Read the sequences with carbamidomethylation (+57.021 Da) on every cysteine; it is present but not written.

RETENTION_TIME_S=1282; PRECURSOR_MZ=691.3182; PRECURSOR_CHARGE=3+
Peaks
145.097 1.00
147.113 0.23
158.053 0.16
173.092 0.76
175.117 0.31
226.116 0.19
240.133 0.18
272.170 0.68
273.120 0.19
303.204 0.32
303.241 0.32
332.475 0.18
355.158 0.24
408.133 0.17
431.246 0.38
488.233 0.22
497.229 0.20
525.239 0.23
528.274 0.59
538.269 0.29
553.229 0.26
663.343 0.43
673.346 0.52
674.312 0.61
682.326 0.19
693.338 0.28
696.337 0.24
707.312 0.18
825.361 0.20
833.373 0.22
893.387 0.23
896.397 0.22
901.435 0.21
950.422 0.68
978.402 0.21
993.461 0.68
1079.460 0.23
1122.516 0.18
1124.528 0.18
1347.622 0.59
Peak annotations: 145.097 [a2] | 173.092 [b2] | 950.422 [b9] | 993.461 [y9] | 272.170 [y2] | 674.312 [y12++] | 1347.622 [y12] | 175.117 [y1] | 538.269 [y4] | 696.337 [y6] | 355.158 [internal PQE] | 1079.460 [b10] | 488.233 [y9-H2O++] | 833.373 [y15-H2O++] | 497.229 [y9++] | 226.116 [internal PQ] | 1122.516 [y10] | 707.312 [b7-H2O]
ID: TASEQAHPQEPAESAHEPR (confidence 90%)
Chemical formula: C85H130N28O33 | Monoisotopic mass: 2070.9355 Da | Explained intensity: 56% | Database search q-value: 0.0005 | From protein: A-kinase anchor protein 12 (AKAP12, Q02952) | Protein positions: 351-369 | Measured neutral mass: 2070.933 Da | Peptide ends: one end was not made by the enzyme | Order not fixed by the main ion series: T1-A2, S3-H7, P8-Q9, P11-E13, S14-A15, H16-E17

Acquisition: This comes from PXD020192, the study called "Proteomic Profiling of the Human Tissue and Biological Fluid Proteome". Species of origin: Homo sapiens. Recorded for this sample: material: frontal cortex; clinical group: normal. Proteins were digested with trypsin. Recorded with HCD fragmentation (instrument: Q Exactive HF).